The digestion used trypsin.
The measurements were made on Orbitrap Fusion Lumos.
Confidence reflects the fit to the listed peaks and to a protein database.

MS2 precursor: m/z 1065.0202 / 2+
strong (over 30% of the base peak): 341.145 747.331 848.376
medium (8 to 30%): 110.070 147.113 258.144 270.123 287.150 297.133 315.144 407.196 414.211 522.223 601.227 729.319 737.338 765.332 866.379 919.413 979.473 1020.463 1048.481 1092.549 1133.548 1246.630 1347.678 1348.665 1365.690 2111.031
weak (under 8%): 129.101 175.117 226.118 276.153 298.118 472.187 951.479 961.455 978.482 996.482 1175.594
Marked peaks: [(147.11, "y1"), (276.15, "y2"), (407.20, "y3"), (522.22, "y4"), (747.33, "y6"), (848.38, "y7"), (919.41, "y8"), (1020.46, "y9"), (1133.55, "y10"), (1246.63, "y11"), (1347.68, "y12"), (315.14, "b2"), (414.21, "b3"), (996.48, "b9"), (129.10, "y1-H2O"), (258.14, "y2-H2O"), (729.32, "y6-H2O"), (297.13, "b2-H2O"), (298.12, "b2-NH3"), (765.33, "b7-NH3"), (866.38, "b8-NH3"), (978.48, "b9-H2O"), (1092.55, "b10-NH3"), (1365.69, "b13-NH3"), (287.15, "a2"), (226.12, "internal PQ"), (341.15, "internal PQD"), (472.19, "internal PQDM"), (601.23, "internal PQDME"), (110.07, "imm H")]
Match: QWVSSGHTLLTATPQDMEK
Estimated confidence: 99%
Explained intensity: 84%; Cleavages seen: 13 of 18; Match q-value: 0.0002; Neutral mass: 2128.026 Da; Residues the ladder does not order: Q1-W2, S4-H7, P14-Q15